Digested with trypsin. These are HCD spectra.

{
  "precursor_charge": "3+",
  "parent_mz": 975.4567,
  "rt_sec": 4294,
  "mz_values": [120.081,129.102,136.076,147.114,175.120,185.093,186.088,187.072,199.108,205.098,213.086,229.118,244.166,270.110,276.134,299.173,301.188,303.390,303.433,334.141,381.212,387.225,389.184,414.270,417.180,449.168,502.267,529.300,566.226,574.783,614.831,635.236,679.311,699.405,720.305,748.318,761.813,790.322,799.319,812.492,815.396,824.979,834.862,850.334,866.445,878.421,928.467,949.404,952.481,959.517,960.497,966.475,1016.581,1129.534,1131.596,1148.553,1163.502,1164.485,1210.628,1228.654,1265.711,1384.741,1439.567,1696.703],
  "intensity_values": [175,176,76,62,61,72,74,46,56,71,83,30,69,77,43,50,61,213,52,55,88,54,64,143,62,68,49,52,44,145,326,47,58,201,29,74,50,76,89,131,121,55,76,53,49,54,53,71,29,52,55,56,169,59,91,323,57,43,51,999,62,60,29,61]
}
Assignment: FGEDGEIKDGDM(ox)ETGVPDGFLGLDIGPK
Match confidence: near certain, 99%
Modified residues: oxidation on M12 | Chemical formula: C127H194N30O47S | Calculated mass: 2923.3433 Da | Matched intensity: 61% | Bonds covered: 19 of 27 | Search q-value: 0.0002 | Residues the ladder does not order: F1-G2, G5-E6, K8-D11, M12-E13, G19-F20, G22-L23
Marked peaks: 120.081 (imm. F), 129.102 (y1-H2O), 147.114 (y1), 185.093 (int PD-CO), 187.072 (int GE), 205.098 (b2), 213.086 (int PD), 229.118 (int LD), 244.166 (y2), 270.110 (int PDG), 301.188 (y3), 334.141 (b3), 414.270 (y4), 417.180 (int PDGF), 449.168 (b4), 529.300 (y5), 614.831 (y12++), 635.236 (b6), 699.405 (y7), 748.318 (b7), 761.813 (b14-H2O++), 790.322 (b15-H2O++), 799.319 (b15++), 812.492 (y8), 1016.581 (y10), 1131.596 (y11), 1163.502 (b11), 1228.654 (y12), 1384.741 (y14), 1439.567 (b13), 1696.703 (b16)